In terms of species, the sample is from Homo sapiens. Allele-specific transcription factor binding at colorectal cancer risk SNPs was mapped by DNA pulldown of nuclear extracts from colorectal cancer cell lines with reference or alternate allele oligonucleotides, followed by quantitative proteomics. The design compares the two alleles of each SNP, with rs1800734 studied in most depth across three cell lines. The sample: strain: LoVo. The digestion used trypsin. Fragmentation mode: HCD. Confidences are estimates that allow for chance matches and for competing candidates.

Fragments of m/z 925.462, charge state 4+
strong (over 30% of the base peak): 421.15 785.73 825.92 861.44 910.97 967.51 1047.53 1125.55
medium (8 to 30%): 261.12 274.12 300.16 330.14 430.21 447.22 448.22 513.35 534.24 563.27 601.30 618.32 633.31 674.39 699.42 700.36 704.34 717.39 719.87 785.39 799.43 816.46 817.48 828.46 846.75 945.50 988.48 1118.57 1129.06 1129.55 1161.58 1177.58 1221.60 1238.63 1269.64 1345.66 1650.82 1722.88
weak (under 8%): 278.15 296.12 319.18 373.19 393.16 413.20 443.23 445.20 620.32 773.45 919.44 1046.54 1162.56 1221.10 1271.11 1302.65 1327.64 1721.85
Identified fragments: 513.35 y4+, 699.42 y6+ +GE, 828.46 y7+ +E, 988.48 y8+ +C[+57.0215], 1125.55 y9+ +H, 563.27 y9++, 1238.63 y10+ +I, 719.87 y12++ +TV, 1650.82 y14+ +PD, 825.92 y14++, 1721.85 y15+ +A, 861.44 y15++, 910.97 y16++ +V, 967.51 y17++ +I, 1047.53 y18++ +C[+57.0215], 1129.06 y19++ +Y, 1177.58 y20++ +P, 785.39 y20+++, 1221.10 y21++ +S, 846.75 y22+++ +P, 1162.56 y30+++, 618.32 b5+, 717.39 b6+ +V, 816.46 b7+ +V, 945.50 b8+ +E, 1046.54 b9+ +T, 1161.58 b10+ +D, 1345.66 b12+ +PS, 1221.60 y10-NH3+, 601.30 b5-NH3+, 700.36 b6-NH3+, 799.43 b7-NH3+, 1327.64 b12-H2O+, 261.12 internal PY, 274.12 internal C[+57.0215]I, 373.19 internal C[+57.0215]IV, 421.15 internal PYC[+57.0215], 534.24 internal PYC[+57.0215]I, 633.31 internal PYC[+57.0215]IV, 704.34 internal PYC[+57.0215]IVA, 785.73 y20+++ 13C, 1129.55 y19++ 13C
Ranked matches: {"[+43.0058]-AVEFKVVETDPSPYC[+57.0215]IVAPDTVIHC[+57.0215]EGEPIKR": "98%"}
Share of listed intensity explained: 84%; Cleavages seen: 22 of 31; Species: Homo sapiens; Precursor neutral mass: 3697.819 Da; Residues the ladder does not order: A1-V2, E3-K5, P19-D20, T21-V22, G27-E28, P29-R32